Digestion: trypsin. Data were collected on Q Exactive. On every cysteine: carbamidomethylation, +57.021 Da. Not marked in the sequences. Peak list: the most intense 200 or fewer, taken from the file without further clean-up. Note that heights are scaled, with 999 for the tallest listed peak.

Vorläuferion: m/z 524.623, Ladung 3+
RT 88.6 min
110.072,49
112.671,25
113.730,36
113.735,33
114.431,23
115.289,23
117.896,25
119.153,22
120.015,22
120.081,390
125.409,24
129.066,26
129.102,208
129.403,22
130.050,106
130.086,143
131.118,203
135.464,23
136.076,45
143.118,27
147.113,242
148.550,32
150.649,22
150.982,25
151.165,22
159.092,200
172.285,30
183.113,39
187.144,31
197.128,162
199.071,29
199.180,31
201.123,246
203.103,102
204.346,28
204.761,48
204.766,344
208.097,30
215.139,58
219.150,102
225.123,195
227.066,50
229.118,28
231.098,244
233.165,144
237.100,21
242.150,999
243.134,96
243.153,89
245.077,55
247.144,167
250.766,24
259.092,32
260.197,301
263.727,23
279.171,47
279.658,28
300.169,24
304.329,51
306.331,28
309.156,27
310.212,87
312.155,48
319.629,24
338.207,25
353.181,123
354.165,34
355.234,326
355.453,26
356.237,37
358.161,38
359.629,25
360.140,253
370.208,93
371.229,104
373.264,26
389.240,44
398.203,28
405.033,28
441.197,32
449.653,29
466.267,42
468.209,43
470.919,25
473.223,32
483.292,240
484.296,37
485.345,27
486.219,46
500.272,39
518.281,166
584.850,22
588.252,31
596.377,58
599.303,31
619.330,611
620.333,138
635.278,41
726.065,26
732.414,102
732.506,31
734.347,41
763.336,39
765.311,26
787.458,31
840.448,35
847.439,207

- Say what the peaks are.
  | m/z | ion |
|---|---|
| 147.113 | y1 |
| 260.197 | y2 |
| 389.240 | y3 |
| 518.281 | y4 |
| 619.330 | y5 |
| 732.414 | y6 |
| 847.439 | y7 |
| 242.150 | b2 |
| 355.234 | b3 |
| 483.292 | b4 |
| 596.377 | b5 |
| 840.448 | b7 |
| 129.102 | y1-H2O |
| 130.086 | y1-NH3 |
| 371.229 | y3-H2O |
| 500.272 | y4-H2O |
| 225.123 | b2-NH3 |
| 338.207 | b3-NH3 |
| 466.267 | b4-NH3 |
| 187.144 | int. IT-CO |
| 197.128 | int. IT-H2O |
| 201.123 | int. DI-CO |
| 203.103 | int. TE-CO |
| 215.139 | int. IT |
| 227.066 | int. ED-H2O |
| 229.118 | int. DI |
| 231.098 | int. TE |
| 243.134 | int. LE |
| 245.077 | int. ED |
| 259.092 | int. EE |
| 358.161 | int. LED |
| 360.140 | int. TEE |
| 370.208 | int. QIQ |
| 473.223 | int. ITEE |
| 486.219 | int. QLED |
| 243.153 | b2 13C |
| 356.237 | b3 13C |
| 484.296 | b4 13C |
| 620.333 | y5 13C |

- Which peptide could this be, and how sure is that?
  LQIQLEDITEELK
P(correct): 99%
Not ruled out: none found

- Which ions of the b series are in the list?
  b2, b3, b4, b5 and b7.